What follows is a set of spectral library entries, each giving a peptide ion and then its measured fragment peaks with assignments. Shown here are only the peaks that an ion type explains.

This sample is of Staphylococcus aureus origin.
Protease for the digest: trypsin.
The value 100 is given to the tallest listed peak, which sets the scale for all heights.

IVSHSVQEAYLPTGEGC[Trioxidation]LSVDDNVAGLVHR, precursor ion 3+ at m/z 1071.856
(312.178,30%) "y2"
(345.105,9%) "int(DDN)"
(385.173,8%) "int(PTGE)"
(411.246,33%) "y3"
(440.731,5%) "b8++"
(444.174,8%) "int(VDDN)"
(476.249,6%) "b9++"
(490.769,6%) "y9++"
(524.331,11%) "y4"
(548.282,38%) "y10++"
(581.352,65%) "y5"
(593.188,21%) "int(PTGEGC[Trioxidation])"
(597.818,18%) "y11++"
(605.339,6%) "b6-H2O"
(623.350,14%) "b6"
(632.325,5%) "y12-H2O++"
(632.827,7%) "y12-NH3++"
(641.331,61%) "y12++"
(652.391,88%) "y6"
(697.873,14%) "y13++"
(751.455,21%) "y7"
(865.506,20%) "y8"
(880.454,23%) "b8"
(933.471,5%) "b9-H2O"
(951.493,54%) "b9"
(980.533,19%) "y9"
(984.961,8%) "y19-H2O++"
(993.963,38%) "y19++"
(1050.503,8%) "y20++"
(1086.559,9%) "a10"
(1095.557,63%) "y10"
(1114.557,94%) "b10"
(1194.621,16%) "y11"
(1199.640,10%) "a11"
(1227.640,100%) "b11"
(1281.661,45%) "y12"
(1394.734,9%) "y13"
(1425.740,6%) "b13"
(1602.741,7%) "y15"
(1611.815,6%) "b15"
(1668.826,5%) "b16"
(1986.941,18%) "y19"
Estimated probability: 90%

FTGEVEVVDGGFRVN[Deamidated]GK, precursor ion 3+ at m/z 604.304
(129.103,80%) "y1-H2O"
(130.086,14%) "y1-NH3"
(147.113,28%) "y1"
(159.077,21%) "int(TG)"
(187.072,26%) "int(GE)"
(201.124,32%) "int(EV-CO)"
(204.135,40%) "y2"
(221.129,100%) "a2"
(229.119,50%) "int(EV)"
(231.114,16%) "b2-H2O"
(249.124,39%) "b2"
(286.140,28%) "int(GEV)"
(288.121,13%) "int(TGE)"
(288.133,14%) "b3-H2O"
(319.163,17%) "y3"
(328.186,15%) "int(VEV)"
(387.190,17%) "int(TGEV)"
(415.185,30%) "int(GEVE)"
(418.228,18%) "y4"
(475.739,16%) "y9++"
(525.270,25%) "y10++"
(574.807,16%) "y11++"
(639.333,19%) "y12++"
(781.897,32%) "y15++"
(832.423,16%) "y16++"
(835.444,58%) "y8"
(932.465,13%) "y9-H2O"
(950.473,78%) "y9"
(1049.538,67%) "y10"
(1148.603,25%) "y11"
(1277.652,19%) "y12"
Estimated probability: 95%

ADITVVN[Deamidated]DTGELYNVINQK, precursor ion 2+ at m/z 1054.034
(147.114,6%) "y1"
(173.129,8%) "int(TV-CO)"
(183.113,9%) "int(TV-H2O)"
(187.072,6%) "b2"
(197.129,14%) "int(IT-H2O)"
(199.144,6%) "int(VV)"
(201.124,19%) "int(TV)"
(215.139,13%) "int(IT)"
(243.110,7%) "int(NQ)"
(258.146,10%) "y2-NH3"
(272.161,7%) "a3"
(275.172,6%) "y2"
(300.157,20%) "b3"
(312.157,9%) "int(DIT-H2O)"
(330.166,6%) "int(DIT)"
(372.189,10%) "y3-NH3"
(383.193,100%) "b4-H2O"
(389.215,39%) "y3"
(401.204,52%) "b4"
(472.279,14%) "a5"
(482.263,82%) "b5-H2O"
(490.267,5%) "int(LYNV)"
(500.272,35%) "b5"
(502.301,36%) "y4"
(581.330,10%) "b6-H2O"
(599.335,6%) "b6"
(601.371,15%) "y5"
(715.415,32%) "y6"
(804.401,9%) "y14++"
(878.475,28%) "y7"
(991.565,20%) "y8"
(1177.619,24%) "y10"
(1278.674,34%) "y11"
(1393.707,18%) "y12"
(1491.715,11%) "y13-NH3"
(1508.728,100%) "y13"
(1589.781,10%) "y14-H2O"
(1590.774,10%) "y14-NH3"
(1607.800,82%) "y14"
(1706.872,14%) "y15"
(1807.907,7%) "y16"
Estimated probability: 99%